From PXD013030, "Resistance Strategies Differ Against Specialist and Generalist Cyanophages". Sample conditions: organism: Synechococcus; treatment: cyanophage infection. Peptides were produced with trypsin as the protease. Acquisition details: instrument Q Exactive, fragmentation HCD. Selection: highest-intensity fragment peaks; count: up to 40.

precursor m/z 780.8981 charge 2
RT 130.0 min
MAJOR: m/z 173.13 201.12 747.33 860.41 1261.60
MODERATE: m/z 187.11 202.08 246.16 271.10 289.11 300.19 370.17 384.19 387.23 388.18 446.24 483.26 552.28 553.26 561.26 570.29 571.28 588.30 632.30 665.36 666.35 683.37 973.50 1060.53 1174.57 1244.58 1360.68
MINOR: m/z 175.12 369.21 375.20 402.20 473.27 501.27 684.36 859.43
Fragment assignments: [(175.12, "y1 +R"), (246.16, "y2 +A"), (375.20, "y3 +E"), (446.24, "y4 +A"), (561.26, "y5 +D"), (632.30, "y6 +A"), (747.33, "y7 +N[Deamidated]"), (860.41, "y8 +I"), (973.50, "y9 +I"), (1060.53, "y10 +S"), (1174.57, "y11 +N"), (1261.60, "y12 +S"), (1360.68, "y13 +V"), (201.12, "b2 +SI"), (300.19, "b3 +V"), (387.23, "b4 +S"), (501.27, "b5 +N"), (588.30, "b6 +S"), (1244.58, "y12-NH3"), (369.21, "b4-H2O"), (483.26, "b5-H2O"), (570.29, "b6-H2O"), (683.37, "b7-H2O"), (684.36, "b7-NH3"), (173.13, "a2"), (473.27, "a5"), (187.11, "int. VS"), (202.08, "int. SN"), (271.10, "int. SNS-H2O"), (289.11, "int. SNS"), (388.18, "int. VSNS"), (402.20, "int. SNSI")]
Best hit: SIVSNSIIN[Deamidated]ADAEAR [0.99]
Modifications: deamidation on N9
Calculated monoisotopic mass: 1559.7791 Da
Precursor mass error: +1.6 ppm
Matched intensity: 92%
Cleavages seen: 13 of 14
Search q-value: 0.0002
Order taken from the database: S1-I2